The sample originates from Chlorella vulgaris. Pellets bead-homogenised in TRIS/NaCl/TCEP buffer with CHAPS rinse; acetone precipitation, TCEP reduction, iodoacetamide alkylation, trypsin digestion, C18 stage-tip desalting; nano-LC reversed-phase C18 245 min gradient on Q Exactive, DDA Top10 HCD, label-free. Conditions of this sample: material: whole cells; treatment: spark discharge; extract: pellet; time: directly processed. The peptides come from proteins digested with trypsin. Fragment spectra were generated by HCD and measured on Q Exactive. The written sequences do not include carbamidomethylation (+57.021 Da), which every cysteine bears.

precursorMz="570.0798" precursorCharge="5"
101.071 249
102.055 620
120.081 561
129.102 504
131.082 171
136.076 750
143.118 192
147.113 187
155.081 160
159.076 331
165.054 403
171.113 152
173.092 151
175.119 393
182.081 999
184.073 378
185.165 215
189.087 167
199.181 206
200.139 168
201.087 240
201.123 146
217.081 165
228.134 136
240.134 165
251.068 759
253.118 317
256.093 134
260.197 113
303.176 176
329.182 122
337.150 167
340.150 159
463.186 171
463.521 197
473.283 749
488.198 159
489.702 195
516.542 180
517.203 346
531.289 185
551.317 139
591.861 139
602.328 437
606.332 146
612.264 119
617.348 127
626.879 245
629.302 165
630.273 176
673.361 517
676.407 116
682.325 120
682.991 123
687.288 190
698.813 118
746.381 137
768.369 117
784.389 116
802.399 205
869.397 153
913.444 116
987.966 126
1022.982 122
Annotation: 175.119 = y1 +R; 303.176 = y2 +Q; 473.283 = y4 +GL; 602.328 = y5 +E; 673.361 = y6 +A; 802.399 = y7 +E; 200.139 = b2 +AK; 329.182 = b3 +E; 698.813 = b13++; 1022.982 = b20++; 682.325 = b20+++; 784.389 = y7-H2O; 101.071 = Q immonium; 102.055 = E immonium; 136.076 = Y immonium
Interpretation: AKEPHDGQSGPYEKPPPSAAEAEGLQR (90%)
Modified residues: none | Elemental formula: C122H188N36O43 | Theoretical neutral mass: 2845.3631 Da | Precursor mass error: -0.2 ppm | Explained intensity: 31% | Cleavages seen: 9 of 26 | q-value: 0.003 | From protein: Uncharacterized protein (D9Q98_003956, A0A9D4YXY1) | Position in protein: 37-63 | Residues the ladder does not order: A1-K2, P4-E13, K14-A20, G24-L25